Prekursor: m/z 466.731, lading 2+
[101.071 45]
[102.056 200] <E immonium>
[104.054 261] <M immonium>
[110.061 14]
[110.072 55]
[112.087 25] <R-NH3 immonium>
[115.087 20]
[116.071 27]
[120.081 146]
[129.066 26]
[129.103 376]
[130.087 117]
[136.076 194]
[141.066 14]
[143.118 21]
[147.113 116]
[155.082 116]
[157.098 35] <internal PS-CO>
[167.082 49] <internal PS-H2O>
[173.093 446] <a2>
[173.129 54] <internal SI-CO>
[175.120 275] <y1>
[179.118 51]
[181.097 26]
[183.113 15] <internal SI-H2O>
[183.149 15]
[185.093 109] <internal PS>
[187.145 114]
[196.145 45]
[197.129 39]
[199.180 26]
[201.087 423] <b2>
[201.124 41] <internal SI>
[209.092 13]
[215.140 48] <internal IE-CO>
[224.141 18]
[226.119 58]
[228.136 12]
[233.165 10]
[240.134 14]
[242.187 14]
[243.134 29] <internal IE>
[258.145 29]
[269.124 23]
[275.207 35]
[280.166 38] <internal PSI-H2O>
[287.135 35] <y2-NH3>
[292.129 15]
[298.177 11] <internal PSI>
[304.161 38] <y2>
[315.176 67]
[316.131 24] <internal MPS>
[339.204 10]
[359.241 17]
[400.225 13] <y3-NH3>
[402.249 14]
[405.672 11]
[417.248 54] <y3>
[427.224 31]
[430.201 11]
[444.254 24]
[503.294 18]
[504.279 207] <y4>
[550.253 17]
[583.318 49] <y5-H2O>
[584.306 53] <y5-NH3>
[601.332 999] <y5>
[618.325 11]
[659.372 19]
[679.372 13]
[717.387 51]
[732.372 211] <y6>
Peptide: AEMPSIER - 0.99
Modifications: none | Matched intensity: 63% | Backbone bonds with an ion: 6 of 7 | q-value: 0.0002 | From protein: Thioredoxin domain-containing protein (HMPREF9195_01662, A0AA87NQ64) | Location: 113-120 | Neutral mass: 931.447 Da

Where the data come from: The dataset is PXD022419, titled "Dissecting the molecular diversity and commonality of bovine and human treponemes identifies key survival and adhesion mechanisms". Recorded for this sample: material: cell pellet. Proteins were cut into peptides with trypsin. The data come from Q Exactive.